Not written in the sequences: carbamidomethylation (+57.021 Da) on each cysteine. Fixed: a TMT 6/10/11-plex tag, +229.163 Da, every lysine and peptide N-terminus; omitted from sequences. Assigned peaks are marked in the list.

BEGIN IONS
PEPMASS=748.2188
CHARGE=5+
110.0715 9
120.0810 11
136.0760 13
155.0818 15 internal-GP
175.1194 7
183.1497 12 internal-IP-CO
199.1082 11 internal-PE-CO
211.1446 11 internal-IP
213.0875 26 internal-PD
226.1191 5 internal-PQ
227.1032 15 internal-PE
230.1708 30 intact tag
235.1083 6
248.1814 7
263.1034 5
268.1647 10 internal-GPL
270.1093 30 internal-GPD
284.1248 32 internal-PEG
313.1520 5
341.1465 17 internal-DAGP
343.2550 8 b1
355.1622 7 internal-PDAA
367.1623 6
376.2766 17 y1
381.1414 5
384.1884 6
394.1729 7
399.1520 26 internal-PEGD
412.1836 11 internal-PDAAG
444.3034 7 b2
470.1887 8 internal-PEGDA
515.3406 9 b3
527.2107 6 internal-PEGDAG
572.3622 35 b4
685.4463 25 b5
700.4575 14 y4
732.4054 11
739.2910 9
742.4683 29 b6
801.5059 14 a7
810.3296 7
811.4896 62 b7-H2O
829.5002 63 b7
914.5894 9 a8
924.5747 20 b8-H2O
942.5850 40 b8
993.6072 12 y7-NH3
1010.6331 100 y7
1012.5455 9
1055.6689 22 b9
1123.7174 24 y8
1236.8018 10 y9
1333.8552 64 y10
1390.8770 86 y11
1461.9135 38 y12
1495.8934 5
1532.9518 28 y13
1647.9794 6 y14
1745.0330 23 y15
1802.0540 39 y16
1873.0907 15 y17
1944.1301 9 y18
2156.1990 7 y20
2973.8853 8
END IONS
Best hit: LTAGLGSLIPEGDAGPDAAGPDAAGPLLPGRPQVK
Reliability: 99%
Other contenders: none close
Modified residues: only the fixed ones
Molecular formula: C160[13C]8H276N42[15N]2O51
Calculated monoisotopic mass: 3736.0565 Da
Mass error: +0.3 ppm
Bonds covered: 24 of 34
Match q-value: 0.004

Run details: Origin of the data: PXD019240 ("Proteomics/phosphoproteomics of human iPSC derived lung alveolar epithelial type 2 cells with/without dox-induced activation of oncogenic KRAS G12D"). The biological source of the sample is Homo sapiens. Sample conditions: strain: iPSC line with NKX2-1 GFP and SFTPC tdTomato reporters; material: iPSC-derived alveolar epithelial type 2 cells; genotype: doxycycline-inducible KRAS G12D in AAVS1; extract: whole proteome; tmt mix: doxycycline vs vehicle. The protease here was trypsin. MS used: Q Exactive HF-X. Where isotope peaks gave a fragment's charge, it was converted to its singly charged m/z.